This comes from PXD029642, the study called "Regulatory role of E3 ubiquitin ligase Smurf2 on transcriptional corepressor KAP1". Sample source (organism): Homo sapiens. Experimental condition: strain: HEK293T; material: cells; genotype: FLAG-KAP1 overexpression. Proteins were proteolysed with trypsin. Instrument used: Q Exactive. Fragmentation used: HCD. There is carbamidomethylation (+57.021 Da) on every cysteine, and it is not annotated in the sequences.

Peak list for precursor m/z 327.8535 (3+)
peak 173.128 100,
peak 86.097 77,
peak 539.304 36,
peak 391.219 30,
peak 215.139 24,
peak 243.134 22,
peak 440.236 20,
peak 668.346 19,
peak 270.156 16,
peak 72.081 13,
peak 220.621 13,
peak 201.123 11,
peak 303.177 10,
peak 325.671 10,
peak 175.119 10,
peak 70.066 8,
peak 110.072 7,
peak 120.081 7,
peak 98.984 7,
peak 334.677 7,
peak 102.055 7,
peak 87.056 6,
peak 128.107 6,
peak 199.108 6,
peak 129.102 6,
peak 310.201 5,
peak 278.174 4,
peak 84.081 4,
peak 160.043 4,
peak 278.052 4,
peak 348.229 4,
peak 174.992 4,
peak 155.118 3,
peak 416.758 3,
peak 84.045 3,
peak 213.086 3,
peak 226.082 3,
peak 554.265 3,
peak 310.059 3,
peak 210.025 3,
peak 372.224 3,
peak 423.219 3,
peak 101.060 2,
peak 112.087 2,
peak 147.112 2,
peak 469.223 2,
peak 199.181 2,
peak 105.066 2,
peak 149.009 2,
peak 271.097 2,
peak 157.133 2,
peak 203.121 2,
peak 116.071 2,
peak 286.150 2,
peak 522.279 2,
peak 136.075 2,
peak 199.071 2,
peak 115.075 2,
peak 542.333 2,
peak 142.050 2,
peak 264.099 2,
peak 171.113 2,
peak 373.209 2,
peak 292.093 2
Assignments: 72.081 imm(V); 84.045 imm(E-H2O); 86.097 imm(L/I); 102.055 imm(E); 110.072 imm(H); 112.087 imm(R-NH3); 173.128 a2; 175.119 y1; 201.123 b2; 215.139 int(LE-CO); 220.621 y3++; 243.134 int(LE); 270.156 y4++; 286.150 y2-NH3; 303.177 y2; 325.671 y5-H2O++; 334.677 y5++; 391.219 y6++; 440.236 y3; 522.279 y4-NH3; 539.304 y4; 668.346 y5
Peptide candidates: {"SILEVHQR": "99%"}
Chemical formula: C42H72N14O13
Precursor error: -1.7 ppm
Matched intensity: 76%
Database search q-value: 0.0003
Stretches of unproven order: S1-I2